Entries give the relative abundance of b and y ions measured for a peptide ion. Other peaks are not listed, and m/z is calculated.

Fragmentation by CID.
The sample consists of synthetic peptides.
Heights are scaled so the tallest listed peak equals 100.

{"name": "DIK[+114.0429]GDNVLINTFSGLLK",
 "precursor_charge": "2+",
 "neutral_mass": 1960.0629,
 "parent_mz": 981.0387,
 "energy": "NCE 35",
 "mz": [373.281, 430.302, 440.250, 471.256, 485.254, 496.792, 517.334, 528.278, 541.796, 553.334, 598.817, 643.305, 649.341, 664.403, 717.404, 722.875, 745.914, 757.348, 765.451, 766.391, 794.902, 851.444, 856.416, 866.983, 879.493, 907.986, 923.525, 969.500, 992.578, 1082.584, 1105.662, 1196.627, 1204.730, 1297.675, 1318.773, 1433.800, 1444.743, 1490.821, 1531.775, 1588.797, 1701.881, 1732.959, 1814.965],
 "int": [6, 7, 6, 19, 3, 3, 16, 5, 7, 2, 9, 24, 4, 23, 4, 10, 4, 11, 32, 11, 4, 18, 29, 66, 100, 12, 78, 19, 47, 44, 92, 10, 14, 14, 23, 14, 9, 95, 9, 3, 10, 1, 4],
 "label": ["y3", "y4", "y8(2+)", "b3", "b8(2+)", "y9(2+)", "y5", "b4", "b9(2+)", "y10(2+)", "b10(2+)", "b5", "b11(2+)", "y6", "y13(2+)", "b12(2+)", "y14(2+)", "b6", "y7", "b13(2+)", "b14(2+)", "b15(2+)", "b7", "y15(2+)", "y8", "b16(2+)", "y16(2+)", "b8", "y9", "b9", "y10", "b10", "y11", "b11", "y12", "y13", "b12", "y14", "b13", "b14", "b15", "y15", "b16"]}

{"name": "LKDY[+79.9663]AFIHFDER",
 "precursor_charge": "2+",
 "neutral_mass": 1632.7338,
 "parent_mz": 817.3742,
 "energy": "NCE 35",
 "mz": [242.186, 304.162, 357.213, 408.704, 409.678, 419.188, 482.238, 517.756, 534.749, 566.257, 600.243, 608.284, 639.271, 665.797, 671.280, 696.785, 703.316, 730.318, 760.832, 931.432, 963.468, 1034.505, 1068.491, 1215.560, 1277.535, 1330.587, 1392.562, 1459.629],
 "int": [2, 62, 6, 2, 2, 10, 2, 3, 2, 27, 8, 3, 8, 3, 17, 43, 100, 7, 22, 47, 26, 18, 34, 15, 14, 88, 18, 13],
 "label": ["b2", "y2", "b3", "y6(2+)", "b6(2+)", "y3", "y7(2+)", "y8(2+)", "b8(2+)", "y4", "b4", "b9(2+)", "y9(2+)", "b10(2+)", "b5", "y10(2+)", "y5", "b11(2+)", "y11(2+)", "b7", "y7", "y8", "b8", "b9", "y9", "b10", "y10", "b11"]}

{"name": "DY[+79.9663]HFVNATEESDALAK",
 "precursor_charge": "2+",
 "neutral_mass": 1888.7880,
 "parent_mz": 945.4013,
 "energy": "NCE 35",
 "mz": [331.234, 359.064, 402.271, 431.711, 482.235, 496.123, 514.697, 517.298, 517.754, 574.775, 604.330, 624.309, 643.191, 643.740, 687.256, 697.844, 733.373, 742.260, 744.769, 766.373, 780.288, 836.830, 856.303, 862.415, 872.349, 887.888, 927.340, 963.463, 1028.387, 1034.500, 1148.543, 1157.430, 1247.611, 1286.473, 1373.505, 1394.680, 1488.531, 1559.569, 1672.653, 1743.690],
 "int": [3, 3, 14, 2, 1, 18, 2, 4, 2, 2, 12, 2, 28, 9, 2, 4, 35, 44, 5, 33, 3, 4, 22, 14, 16, 57, 100, 22, 5, 24, 69, 30, 38, 9, 2, 21, 13, 5, 11, 5],
 "label": ["y3", "b2", "y4", "y8(2+)", "y9(2+)", "b3", "b8(2+)", "y5", "y10(2+)", "y11(2+)", "y6", "y12(2+)", "b4", "b10(2+)", "b11(2+)", "y13(2+)", "y7", "b5", "b12(2+)", "y14(2+)", "b13(2+)", "b14(2+)", "b6", "y8", "b15(2+)", "y15(2+)", "b7", "y9", "b8", "y10", "y11", "b9", "y12", "b10", "b11", "y13", "b12", "b13", "b14", "b15"]}

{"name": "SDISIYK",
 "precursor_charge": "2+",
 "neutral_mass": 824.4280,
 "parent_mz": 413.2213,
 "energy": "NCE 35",
 "mz": [147.113, 203.066, 310.176, 312.192, 316.150, 403.182, 423.260, 510.292, 516.266, 623.376, 679.330, 738.403],
 "int": [3, 45, 12, 6, 17, 14, 6, 55, 2, 100, 5, 3],
 "label": ["y1", "b2", "y2", "y5(2+)", "b3", "b4", "y3", "y4", "b5", "y5", "b6", "y6"]}

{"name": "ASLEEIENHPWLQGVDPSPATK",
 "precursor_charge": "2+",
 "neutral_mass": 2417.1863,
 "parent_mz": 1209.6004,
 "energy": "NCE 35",
 "mz": [416.250, 503.282, 530.246, 600.335, 643.330, 698.367, 715.362, 772.372, 814.430, 823.918, 871.452, 886.415, 888.439, 909.936, 944.981, 999.511, 1001.979, 1009.503, 1023.474, 1074.024, 1086.024, 1112.595, 1120.527, 1130.566, 1136.548, 1174.082, 1298.674, 1306.606, 1395.727, 1419.690, 1532.786, 1547.749, 1604.770, 1646.828, 1703.839, 1775.871, 1818.866],
 "int": [16, 2, 1, 96, 2, 2, 8, 2, 2, 2, 14, 2, 2, 2, 7, 4, 1, 6, 42, 1, 2, 8, 3, 3, 3, 4, 5, 6, 58, 15, 9, 16, 2, 11, 16, 5, 100],
 "label": ["y4", "y5", "b5", "y6", "b6", "y13(2+)", "y7", "b7", "y8", "y15(2+)", "y9", "b8", "y16(2+)", "b16(2+)", "y17(2+)", "y10", "b18(2+)", "y18(2+)", "b9", "y19(2+)", "b20(2+)", "y11", "b10", "y20(2+)", "b21(2+)", "y21(2+)", "y12", "b11", "y13", "b12", "y14", "b13", "b14", "y15", "b15", "y16", "b16"]}

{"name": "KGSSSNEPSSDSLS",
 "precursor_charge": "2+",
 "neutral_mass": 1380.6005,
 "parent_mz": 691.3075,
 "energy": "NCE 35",
 "mz": [219.134, 421.193, 447.220, 508.225, 538.728, 561.263, 582.244, 595.257, 638.786, 787.358, 821.352, 874.390, 961.422, 1022.427, 1076.449, 1109.459, 1163.481],
 "int": [1, 2, 1, 1, 4, 4, 25, 3, 100, 2, 3, 5, 4, 2, 6, 1, 12],
 "label": ["y2", "y4", "b5", "y5", "b11(2+)", "b6", "b12(2+)", "y6", "b13(2+)", "b8", "y8", "b9", "b10", "y10", "b11", "y11", "b12"]}

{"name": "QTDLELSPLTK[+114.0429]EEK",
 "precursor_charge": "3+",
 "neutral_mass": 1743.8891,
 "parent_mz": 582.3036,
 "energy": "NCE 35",
 "mz": [276.155, 374.695, 405.198, 479.764, 523.280, 587.267, 644.343, 647.336, 700.351, 735.378, 748.384, 758.399, 787.383, 799.899, 808.923, 861.468, 958.520, 1045.552],
 "int": [4, 4, 3, 100, 30, 1, 22, 5, 7, 1, 11, 9, 4, 2, 2, 2, 15, 2],
 "label": ["y2", "y5(2+)", "y3", "y7(2+)", "y8(2+)", "b5", "y10(2+)", "y4", "b6", "b12(2+)", "y5", "y12(2+)", "b7", "b13(2+)", "y13(2+)", "y6", "y7", "y8"]}

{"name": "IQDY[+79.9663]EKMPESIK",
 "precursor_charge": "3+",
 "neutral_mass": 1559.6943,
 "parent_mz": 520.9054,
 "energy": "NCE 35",
 "mz": [242.150, 287.166, 347.229, 352.686, 357.177, 416.733, 494.696, 573.324, 602.770, 607.744, 651.260, 660.283, 704.365, 707.802, 724.312, 729.249, 857.344],
 "int": [6, 2, 2, 2, 2, 1, 2, 14, 5, 1, 2, 100, 4, 1, 6, 2, 2],
 "label": ["b2", "y5(2+)", "y3", "y6(2+)", "b3", "y7(2+)", "b7(2+)", "y5", "y9(2+)", "b9(2+)", "b10(2+)", "y10(2+)", "y6", "b11(2+)", "y11(2+)", "b5", "b6"]}

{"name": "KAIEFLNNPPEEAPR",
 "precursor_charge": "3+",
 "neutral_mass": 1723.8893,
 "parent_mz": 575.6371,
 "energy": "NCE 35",
 "mz": [272.172, 313.223, 343.209, 349.677, 351.713, 398.203, 408.734, 442.266, 455.225, 465.756, 472.251, 512.246, 514.282, 562.809, 589.334, 601.294, 627.330, 642.323, 691.851, 698.347, 702.419, 706.844, 727.370, 763.386, 795.400, 798.904, 816.461, 909.442, 930.504],
 "int": [2, 2, 4, 6, 1, 100, 3, 5, 13, 18, 6, 22, 9, 7, 5, 8, 4, 5, 4, 48, 8, 5, 5, 2, 23, 5, 9, 3, 39],
 "label": ["y2", "b3", "y3", "y6(2+)", "b6(2+)", "y7(2+)", "b7(2+)", "b4", "y8(2+)", "b8(2+)", "y4", "y9(2+)", "b9(2+)", "b10(2+)", "b5", "y5", "b11(2+)", "y11(2+)", "b12(2+)", "y6", "b6", "y12(2+)", "b13(2+)", "y13(2+)", "y7", "y14(2+)", "b7", "y8", "b8"]}